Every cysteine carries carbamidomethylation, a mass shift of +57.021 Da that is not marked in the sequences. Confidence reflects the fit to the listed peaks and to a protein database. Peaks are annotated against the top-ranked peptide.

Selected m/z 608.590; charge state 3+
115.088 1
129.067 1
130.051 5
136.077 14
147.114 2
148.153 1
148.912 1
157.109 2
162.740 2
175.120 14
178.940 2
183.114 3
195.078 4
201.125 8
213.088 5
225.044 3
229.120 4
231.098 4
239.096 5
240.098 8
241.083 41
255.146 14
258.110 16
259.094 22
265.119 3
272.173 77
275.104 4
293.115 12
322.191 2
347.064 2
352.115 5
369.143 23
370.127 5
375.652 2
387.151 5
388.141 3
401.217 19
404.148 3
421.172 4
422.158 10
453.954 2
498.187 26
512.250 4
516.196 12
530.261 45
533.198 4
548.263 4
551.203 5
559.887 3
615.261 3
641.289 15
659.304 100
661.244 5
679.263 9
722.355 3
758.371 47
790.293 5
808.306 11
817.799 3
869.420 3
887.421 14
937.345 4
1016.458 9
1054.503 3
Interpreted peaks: y1 at 175.120 | y2 at 272.173 | y3 at 401.217 | y4 at 530.261 | y5 at 659.304 | y6 at 758.371 | y7 at 887.421 | y8 at 1016.458 | b2 at 259.094 | b3 at 387.151 | b4 at 516.196 | b5 at 679.263 | b6 at 808.306 | b7 at 937.345 | y1-H2O at 157.109 | y2-NH3 at 255.146 | y4-H2O at 512.250 | y5-H2O at 641.289 | b2-H2O at 241.083 | b3-H2O at 369.143 | b3-NH3 at 370.127 | b4-H2O at 498.187 | b5-H2O at 661.244 | b6-H2O at 790.293 | a2 at 231.098 | internal EV-CO at 201.125 | internal EV at 229.120 | internal EQ-H2O at 240.098 | internal EQ at 258.110 | internal EY-CO at 265.119 | internal EY-H2O at 275.104 | internal EY at 293.115 | internal EYE-H2O at 404.148 | internal QEY at 421.172 | internal EYE at 422.158 | internal EYEE at 551.203 | immonium Y at 136.077
Assignment: EEQEYEEEVEEEPR
Probability: 0.99
Elemental formula: C75H110N18O35 | Intensity explained: 89% | Protein match: Band 4.1-like protein 2 (EPB41L2, O43491) | Location: 769-782 | Protein's organism: Homo sapiens

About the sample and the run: The sample material stems from Homo sapiens. Digested with trypsin. Spectra were acquired by HCD fragmentation.